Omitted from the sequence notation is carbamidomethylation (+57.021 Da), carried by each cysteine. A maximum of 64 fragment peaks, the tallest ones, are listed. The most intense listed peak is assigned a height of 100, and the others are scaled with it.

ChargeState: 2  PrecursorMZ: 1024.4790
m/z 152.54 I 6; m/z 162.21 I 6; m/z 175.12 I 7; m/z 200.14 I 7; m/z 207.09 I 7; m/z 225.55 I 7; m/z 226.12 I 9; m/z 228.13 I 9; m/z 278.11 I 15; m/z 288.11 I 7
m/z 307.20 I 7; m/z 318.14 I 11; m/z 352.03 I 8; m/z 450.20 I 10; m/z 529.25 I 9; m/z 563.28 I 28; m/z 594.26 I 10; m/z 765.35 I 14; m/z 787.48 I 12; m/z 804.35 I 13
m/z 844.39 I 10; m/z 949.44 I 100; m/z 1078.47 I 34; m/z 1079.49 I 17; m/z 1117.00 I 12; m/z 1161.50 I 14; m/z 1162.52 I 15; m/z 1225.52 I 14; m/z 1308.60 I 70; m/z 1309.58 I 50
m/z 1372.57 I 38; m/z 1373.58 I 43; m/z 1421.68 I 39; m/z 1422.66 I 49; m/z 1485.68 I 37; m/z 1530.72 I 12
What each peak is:
ion	m/z
y1	175.12
y7	765.35
y9	949.44
y10	1078.47
y11	1225.52
y12	1372.57
y13	1485.68
b4	450.20
b5	563.28
b3-H2O	318.14
y12 isotope	1373.58
Top candidate: ATYNIIFM(ox)EPSPEGGSYR (0.90)
PTMs: oxidation on M8 | Chemical formula: C91H134N22O30S | Calculated monoisotopic mass: 2046.9357 Da | Precursor error: +3.8 ppm | Matched intensity: 44% | Protein: Fascin (MEDL_43946, A0A8S3TBM3) | Organism: Mytilus edulis | Precursor neutral mass: 2046.943 Da | Order not shown by the fragments: A1-N4, P10-S11, P12-Y17

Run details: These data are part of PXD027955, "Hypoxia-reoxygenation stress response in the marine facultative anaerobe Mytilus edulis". Organism: Mytilus edulis. Sample details: material: digestive gland mitochondria; extract: phosphoprotein enrichment; treatment: normoxic control. Protein cleavage by trypsin. What were the spectra measured on? Q Exactive.